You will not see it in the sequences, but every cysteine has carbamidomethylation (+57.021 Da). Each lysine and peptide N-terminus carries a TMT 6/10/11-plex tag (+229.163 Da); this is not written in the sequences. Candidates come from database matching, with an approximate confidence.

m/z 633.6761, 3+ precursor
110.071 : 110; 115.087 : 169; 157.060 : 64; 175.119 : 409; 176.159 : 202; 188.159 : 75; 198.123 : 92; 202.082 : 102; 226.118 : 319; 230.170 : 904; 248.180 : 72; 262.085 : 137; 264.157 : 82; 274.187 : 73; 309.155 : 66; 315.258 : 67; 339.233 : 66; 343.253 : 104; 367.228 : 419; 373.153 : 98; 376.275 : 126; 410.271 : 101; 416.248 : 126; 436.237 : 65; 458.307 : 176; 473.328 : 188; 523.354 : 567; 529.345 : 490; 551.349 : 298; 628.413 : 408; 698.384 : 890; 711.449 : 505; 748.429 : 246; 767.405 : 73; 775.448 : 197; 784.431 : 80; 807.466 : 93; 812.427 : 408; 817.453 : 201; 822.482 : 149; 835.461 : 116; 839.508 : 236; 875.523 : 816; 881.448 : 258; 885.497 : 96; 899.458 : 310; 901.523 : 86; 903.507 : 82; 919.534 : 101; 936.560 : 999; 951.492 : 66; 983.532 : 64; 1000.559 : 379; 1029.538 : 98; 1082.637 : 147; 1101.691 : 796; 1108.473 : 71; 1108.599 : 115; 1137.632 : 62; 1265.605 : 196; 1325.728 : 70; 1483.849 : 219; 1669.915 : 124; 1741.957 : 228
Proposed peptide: HAIM(+15.99)NSPQM(+15.99)VAALVR
Assignment confidence: 99%
Mods: oxidation on M4 and oxidation on M9 | Molecular formula: C78[13C]4H140N23[15N]O23S2 | Calculated mass: 1898.0069 Da | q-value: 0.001 | Source protein: Armadillo segment polarity protein (NEMVEDRAFT_v1g121854, A7SKL8) | Residues: 172-186 | Species: Nematostella vectensis | Precursor neutral mass: 1898.006 Da
Fragment matches: y1 (175.119), y2 (274.187), y4 (458.307), y5 (529.345), y6 (628.413), y7 (775.448), y8 (903.507), y9 (1000.559), b1 (367.228), b3 (551.349), b4 (698.384), b5 (812.427), b6 (899.458), y7-CH4SO (711.449), y8-CH4SO (839.508), y9-CH4SO (936.560), y9-NH3 (983.532), y11-CH4SO (1137.632), b5-CH4SO (748.429), b6-CH4SO (835.461), b6-H2O (881.448), a1 (339.233), a2 (410.271), a3 (523.354), a5 (784.431), internal PQM(+15.99) (373.153), imm(H) (110.071), intact tag (230.170)

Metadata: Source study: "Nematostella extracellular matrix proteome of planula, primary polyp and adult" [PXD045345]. Sample: Nematostella vectensis. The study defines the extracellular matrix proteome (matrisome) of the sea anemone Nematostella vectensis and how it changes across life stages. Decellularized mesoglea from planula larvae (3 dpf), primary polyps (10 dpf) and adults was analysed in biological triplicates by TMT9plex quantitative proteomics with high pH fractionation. The sample: material: decellularized mesoglea (extracellular matrix). Enzyme: trypsin. The mass spectrometer used for acquisition was Q Exactive.